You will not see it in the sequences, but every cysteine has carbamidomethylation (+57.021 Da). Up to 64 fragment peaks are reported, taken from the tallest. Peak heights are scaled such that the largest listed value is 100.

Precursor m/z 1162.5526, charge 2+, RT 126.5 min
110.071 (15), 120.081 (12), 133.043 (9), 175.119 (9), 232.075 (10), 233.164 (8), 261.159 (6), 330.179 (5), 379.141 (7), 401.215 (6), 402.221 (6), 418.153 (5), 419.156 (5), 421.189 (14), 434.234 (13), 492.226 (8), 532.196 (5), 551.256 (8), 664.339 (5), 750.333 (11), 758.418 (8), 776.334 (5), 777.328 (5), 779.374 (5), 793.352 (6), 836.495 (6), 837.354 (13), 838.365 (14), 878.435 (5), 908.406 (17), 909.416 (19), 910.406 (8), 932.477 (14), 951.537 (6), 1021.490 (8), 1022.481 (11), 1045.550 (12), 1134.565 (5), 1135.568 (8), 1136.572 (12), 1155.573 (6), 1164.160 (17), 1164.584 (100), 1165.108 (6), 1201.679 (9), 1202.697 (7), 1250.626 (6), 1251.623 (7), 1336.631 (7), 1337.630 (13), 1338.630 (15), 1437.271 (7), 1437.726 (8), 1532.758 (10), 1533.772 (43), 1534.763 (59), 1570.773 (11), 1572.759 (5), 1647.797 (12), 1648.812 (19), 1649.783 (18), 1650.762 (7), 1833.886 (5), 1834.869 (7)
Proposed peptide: FICAWNPVSDLLASGSGDSTAR
Confidence: 99%
Formula: C100H154N28O34S; Theoretical neutral mass: 2323.0903 Da; Bond coverage: 11 of 21; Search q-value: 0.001; Observed mass: 2323.091 Da; Order not fixed by the main ion series: F1-I2, W5-N6, P7-V8, S9-D10, A13-S14, G15-D18, S19-A21
What each peak is: 120.081 Imm-F | 133.043 Imm-C(cam) | 175.119 y1 | 233.164 a2 | 261.159 b2 | 330.179 y3-NH3 | 421.189 b3 | 434.234 y4 | 492.226 b4 | 750.333 y8 | 908.406 y10 | 1021.490 y11 | 1134.565 y12 | 1336.631 y14 | 1532.758 y16

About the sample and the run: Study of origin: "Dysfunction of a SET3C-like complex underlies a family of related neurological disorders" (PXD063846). The sample was obtained from Mus musculus. The sample: strain: Flp-In T-REx 293; material: cells; genotype: TBLR1 knockout; treatment: bait: wild-type TBLR1-mCherry. Protease used: trypsin. Fragmentation used: HCD.